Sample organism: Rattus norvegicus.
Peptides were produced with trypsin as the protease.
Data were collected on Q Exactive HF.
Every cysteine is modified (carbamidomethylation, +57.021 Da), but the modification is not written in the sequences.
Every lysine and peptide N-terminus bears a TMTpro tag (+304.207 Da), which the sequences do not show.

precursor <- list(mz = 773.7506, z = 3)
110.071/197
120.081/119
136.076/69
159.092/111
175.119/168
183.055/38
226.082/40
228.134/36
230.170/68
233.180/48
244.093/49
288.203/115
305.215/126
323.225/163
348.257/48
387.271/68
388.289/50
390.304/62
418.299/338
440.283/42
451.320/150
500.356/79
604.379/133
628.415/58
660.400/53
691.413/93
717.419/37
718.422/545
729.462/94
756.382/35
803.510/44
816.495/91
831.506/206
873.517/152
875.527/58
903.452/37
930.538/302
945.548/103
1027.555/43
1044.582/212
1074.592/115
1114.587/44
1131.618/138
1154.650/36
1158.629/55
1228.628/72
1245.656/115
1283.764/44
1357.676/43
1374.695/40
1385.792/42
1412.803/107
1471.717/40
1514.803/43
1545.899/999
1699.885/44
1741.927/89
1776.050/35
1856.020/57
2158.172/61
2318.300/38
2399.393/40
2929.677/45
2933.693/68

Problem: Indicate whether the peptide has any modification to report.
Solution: No reportable modification.

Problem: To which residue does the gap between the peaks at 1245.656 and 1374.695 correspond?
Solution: The difference is 129.039, which corresponds to glutamate (E), residue mass 129.043.

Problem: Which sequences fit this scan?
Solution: IWNLNENSNGGSTQLVLR (confidence 99%)

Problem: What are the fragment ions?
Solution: 159.092 is imm. W | 175.119 is y1 | 226.082 is int(NE-H2O) | 228.134 is int(NL) | 244.093 is int(NE) | 288.203 is y2 | 305.215 is whole tag | 387.271 is y3 | 390.304 is a1 | 418.299 is b1 | 500.356 is y4 | 604.379 is b2 | 628.415 is y5 | 718.422 is b3 | 729.462 is y6 | 803.510 is a4 | 816.495 is y7 | 831.506 is b4 | 873.517 is y8 | 930.538 is y9 | 945.548 is b5 | 1027.555 is y10-NH3 | 1044.582 is y10 | 1074.592 is b6 | 1114.587 is y11-NH3 | 1131.618 is y11 | 1228.628 is y12-NH3 | 1245.656 is y12 | 1357.676 is y13-NH3 | 1374.695 is y13 | 1471.717 is y14-NH3

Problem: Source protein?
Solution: TBL1X/Y related 1 (Tbl1x, A0A0G2JY80), residues 208 to 225.